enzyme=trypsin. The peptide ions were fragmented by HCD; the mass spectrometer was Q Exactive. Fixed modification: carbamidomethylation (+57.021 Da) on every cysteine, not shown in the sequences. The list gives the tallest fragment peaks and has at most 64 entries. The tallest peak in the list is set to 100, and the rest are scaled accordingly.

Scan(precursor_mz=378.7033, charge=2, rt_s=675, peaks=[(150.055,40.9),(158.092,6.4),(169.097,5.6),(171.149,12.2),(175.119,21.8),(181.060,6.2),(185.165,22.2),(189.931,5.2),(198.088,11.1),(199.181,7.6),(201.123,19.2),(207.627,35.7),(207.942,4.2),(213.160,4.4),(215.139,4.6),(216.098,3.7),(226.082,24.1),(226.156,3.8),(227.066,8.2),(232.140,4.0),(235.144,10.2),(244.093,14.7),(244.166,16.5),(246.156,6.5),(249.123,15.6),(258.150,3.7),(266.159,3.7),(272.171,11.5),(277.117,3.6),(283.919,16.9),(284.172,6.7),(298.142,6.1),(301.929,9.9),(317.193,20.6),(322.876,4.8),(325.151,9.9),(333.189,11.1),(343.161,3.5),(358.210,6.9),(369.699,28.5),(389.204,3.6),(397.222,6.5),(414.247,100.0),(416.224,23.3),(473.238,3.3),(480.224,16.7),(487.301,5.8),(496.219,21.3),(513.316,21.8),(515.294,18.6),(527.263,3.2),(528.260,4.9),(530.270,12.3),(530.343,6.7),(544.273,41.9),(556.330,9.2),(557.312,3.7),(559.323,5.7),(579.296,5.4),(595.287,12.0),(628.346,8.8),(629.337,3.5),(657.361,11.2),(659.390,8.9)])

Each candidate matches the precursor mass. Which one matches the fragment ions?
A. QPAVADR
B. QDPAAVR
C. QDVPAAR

Candidate C, QDVPAAR.

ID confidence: firm, 99%
Ions assigned: y1 = 175.119, y2 = 246.156, y3 = 317.193, y4 = 414.247, y4 2+ = 207.627, y5 = 513.316, y6 = 628.346, b2 = 244.093, b3 = 343.161, y1-NH3 = 158.092, y4-NH3 = 397.222, b2-H2O = 226.082, b2-NH3 = 227.066, b3-H2O = 325.151, a2 = 216.098, precursor-H2O 2+ = 369.699